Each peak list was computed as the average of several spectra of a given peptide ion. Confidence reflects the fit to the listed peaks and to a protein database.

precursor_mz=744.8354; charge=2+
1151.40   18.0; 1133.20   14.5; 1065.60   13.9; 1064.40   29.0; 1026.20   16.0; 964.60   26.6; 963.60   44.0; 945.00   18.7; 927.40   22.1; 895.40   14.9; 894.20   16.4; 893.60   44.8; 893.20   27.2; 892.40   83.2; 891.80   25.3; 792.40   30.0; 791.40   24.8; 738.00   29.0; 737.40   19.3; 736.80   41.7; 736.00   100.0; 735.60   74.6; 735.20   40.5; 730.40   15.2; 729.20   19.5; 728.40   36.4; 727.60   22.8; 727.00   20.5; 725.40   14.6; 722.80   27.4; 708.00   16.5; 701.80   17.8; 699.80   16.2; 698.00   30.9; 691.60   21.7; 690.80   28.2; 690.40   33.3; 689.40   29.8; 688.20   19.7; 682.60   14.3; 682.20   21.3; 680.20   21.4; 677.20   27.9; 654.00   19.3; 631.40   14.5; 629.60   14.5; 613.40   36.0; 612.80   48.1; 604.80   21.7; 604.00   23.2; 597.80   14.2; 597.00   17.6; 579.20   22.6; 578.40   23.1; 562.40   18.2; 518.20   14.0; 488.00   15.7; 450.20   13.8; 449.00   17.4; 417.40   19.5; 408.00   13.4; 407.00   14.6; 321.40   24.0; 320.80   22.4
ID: YTC(+57.02)TATNDLGASSK
Confidence: very high, 99%
Other candidates: nothing close
Formula: C60H97N17O25S
Calculated mass: 1487.6562 Da
Cleavages seen: 7 of 13
Peak identities:
736.00 → precursor-H2O++
892.40 → y9+
612.80 → y12++
963.60 → y10+
698.00 → b6+
1064.40 → y11+
677.20 → y7+
964.60 → y10+ isotope
791.40 → y8+
927.40 → b8+
680.20 → b6-H2O+
562.40 → y6+
1151.40 → b11-NH3+
407.00 → b3-H2O+
1065.60 → y11+ isotope

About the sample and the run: This one is from Danio rerio. Fragmentation used: CID. Fragment masses are of low resolution, good to about 0.5 m/z.